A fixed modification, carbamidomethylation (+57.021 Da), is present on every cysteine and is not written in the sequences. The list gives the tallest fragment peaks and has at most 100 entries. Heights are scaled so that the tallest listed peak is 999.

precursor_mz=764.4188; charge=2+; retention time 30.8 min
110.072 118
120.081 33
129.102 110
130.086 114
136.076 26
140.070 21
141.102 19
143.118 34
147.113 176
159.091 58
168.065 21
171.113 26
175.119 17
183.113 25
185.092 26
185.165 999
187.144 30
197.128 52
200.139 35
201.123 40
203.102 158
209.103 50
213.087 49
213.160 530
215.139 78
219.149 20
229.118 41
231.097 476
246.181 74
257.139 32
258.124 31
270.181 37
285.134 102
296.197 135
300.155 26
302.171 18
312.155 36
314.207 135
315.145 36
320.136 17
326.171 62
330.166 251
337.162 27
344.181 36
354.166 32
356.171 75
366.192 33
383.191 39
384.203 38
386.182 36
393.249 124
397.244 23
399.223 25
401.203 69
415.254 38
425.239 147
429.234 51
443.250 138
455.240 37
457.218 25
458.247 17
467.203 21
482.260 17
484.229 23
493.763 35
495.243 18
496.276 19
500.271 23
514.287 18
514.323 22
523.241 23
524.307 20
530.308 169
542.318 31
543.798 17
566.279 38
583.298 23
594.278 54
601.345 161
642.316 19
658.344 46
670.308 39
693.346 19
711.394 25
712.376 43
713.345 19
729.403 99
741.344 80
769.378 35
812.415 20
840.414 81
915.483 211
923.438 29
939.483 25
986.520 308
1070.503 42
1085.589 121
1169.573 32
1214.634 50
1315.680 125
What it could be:
  VITEVAWQAHFVK (99%)
Calculated mass: 1526.8245 Da
Error: -1.0 ppm
Protein match: Phosphoenolpyruvate carboxykinase (ATP) (pckA, B6EGP7)
Protein positions: 137-149
Taxon: Aliivibrio salmonicida
Measured neutral mass: 1526.823 Da
Order taken from the database: V1-I2
Identified fragments: 110.07 -> H immonium; 120.08 -> F immonium; 129.10 -> y1-H2O; 130.09 -> y1-NH3; 143.12 -> internal VA-CO; 147.11 -> y1; 159.09 -> W immonium; 171.11 -> internal VA; 185.17 -> a2; 187.14 -> internal IT-CO; 197.13 -> internal IT-H2O; 201.12 -> internal EV-CO; 203.10 -> internal TE-CO; 209.10 -> internal AH; 213.09 -> internal TE-H2O; 213.16 -> b2; 215.14 -> internal IT; 229.12 -> internal EV; 231.10 -> internal TE; 246.18 -> y2; 257.14 -> internal HF-CO; 258.12 -> internal AW; 285.13 -> internal HF; 296.20 -> b3-H2O; 300.16 -> internal EVA; 312.16 -> internal TEV-H2O; 314.21 -> b3; 315.15 -> internal WQ; 326.17 -> internal ITE-H2O; 330.17 -> internal TEV; 337.16 -> internal QAH; 344.18 -> internal ITE; 356.17 -> internal AHF; 384.20 -> internal HFV; 386.18 -> internal AWQ; 393.25 -> y3; 401.20 -> internal TEVA; 415.25 -> a4; 425.24 -> b4-H2O; 443.25 -> b4; 455.24 -> internal AHFV; 457.22 -> internal AWQA; 458.25 -> y7(2+); 484.23 -> internal QAHF; 493.76 -> y8(2+); 514.32 -> a5; 523.24 -> internal WQAH; 524.31 -> b5-H2O; 530.31 -> y4; 542.32 -> b5; 601.35 -> y5; 658.34 -> y11(2+); 712.38 -> y6-NH3; 729.40 -> y6; 915.48 -> y7; 986.52 -> y8; 1085.59 -> y9; 1214.63 -> y10; 1315.68 -> y11

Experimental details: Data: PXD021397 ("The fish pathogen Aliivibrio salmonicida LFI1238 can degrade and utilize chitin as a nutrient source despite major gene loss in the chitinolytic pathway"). The biological material was derived from Aliivibrio salmonicida LFI1238. Conditions of this sample: strain: LFI1238; medium: minimal medium with 1% beta-chitin as sole carbon source; time: mid-exponential phase. enzyme=trypsin. These are HCD spectra acquired on Q Exactive.